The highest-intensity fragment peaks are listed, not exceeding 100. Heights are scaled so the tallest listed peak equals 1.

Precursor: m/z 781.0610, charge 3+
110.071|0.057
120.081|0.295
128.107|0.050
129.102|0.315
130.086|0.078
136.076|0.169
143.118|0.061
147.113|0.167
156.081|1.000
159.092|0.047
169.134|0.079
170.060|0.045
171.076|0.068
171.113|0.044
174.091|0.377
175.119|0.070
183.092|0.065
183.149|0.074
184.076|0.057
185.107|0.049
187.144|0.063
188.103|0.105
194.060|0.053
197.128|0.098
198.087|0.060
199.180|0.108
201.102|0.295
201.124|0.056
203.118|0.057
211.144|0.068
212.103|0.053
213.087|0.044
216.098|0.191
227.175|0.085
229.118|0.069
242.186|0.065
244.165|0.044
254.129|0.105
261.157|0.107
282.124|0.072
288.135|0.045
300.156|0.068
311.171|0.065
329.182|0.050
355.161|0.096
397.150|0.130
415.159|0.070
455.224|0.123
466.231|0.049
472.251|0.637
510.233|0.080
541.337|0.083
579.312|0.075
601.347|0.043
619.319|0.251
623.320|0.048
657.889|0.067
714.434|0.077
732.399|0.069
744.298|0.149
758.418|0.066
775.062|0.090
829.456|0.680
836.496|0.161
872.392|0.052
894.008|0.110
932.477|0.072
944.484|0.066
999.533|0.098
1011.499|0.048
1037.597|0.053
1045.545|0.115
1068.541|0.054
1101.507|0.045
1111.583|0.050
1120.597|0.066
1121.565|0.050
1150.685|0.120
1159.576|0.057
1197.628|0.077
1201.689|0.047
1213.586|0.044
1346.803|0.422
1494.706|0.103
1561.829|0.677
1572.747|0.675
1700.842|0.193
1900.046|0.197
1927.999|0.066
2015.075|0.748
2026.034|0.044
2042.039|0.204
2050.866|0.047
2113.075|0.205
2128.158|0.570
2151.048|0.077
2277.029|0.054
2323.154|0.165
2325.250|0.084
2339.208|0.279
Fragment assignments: 147.11 = y1 +K; 261.16 = y2 +N; 188.10 = y3(2+) +N; 472.25 = y4 +P; 619.32 = y5 +F; 732.40 = y6 +I; 829.46 = y7 +P; 944.48 = y8 +D; 1159.58 = y10 +NT; 1572.75 = y14; 1700.84 = y15 +K; 2042.04 = y18 +DII; 2113.08 = y19 +A; 415.16 = b3 +[Acetyl]-WAD; 129.10 = y1-H2O; 130.09 = y1-NH3; 455.22 = y4-NH3; 282.12 = b2-H2O; 397.15 = b3-H2O; 510.23 = b4-H2O; 623.32 = b5-H2O; 1494.71 = b13-H2O; 201.10 = a1; 775.06 = p-H2O(3+); 300.16 = ADI internal; 120.08 = immonium F; 159.09 = immonium W
Rank 1: [Acetyl]-WADIIKPGC[Carbamidomethyl]VNTDPIFPNNK, 85%
PTMs: acetylation on the N-terminus and carbamidomethylation on C9 | Elemental formula: C106H161N27O31S | Precursor error: +1.7 ppm | Cleavages seen: 14 of 19 | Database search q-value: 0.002 | Order taken from the database: P7-V10, N11-T12

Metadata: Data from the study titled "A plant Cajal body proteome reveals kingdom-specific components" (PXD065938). Organism of origin: Nicotiana benthamiana. Sample conditions: material: leaf nuclear fractions and isolated Cajal bodies; extract: fluorescence-activated sorted nuclei and particles, crosslink reversed; method: label-free, Orbitrap Exploris 480, top20 HCD; pooled peak list. enzyme=trypsin. Fragment peaks have been charge-reduced to 1+ wherever their charge could be determined.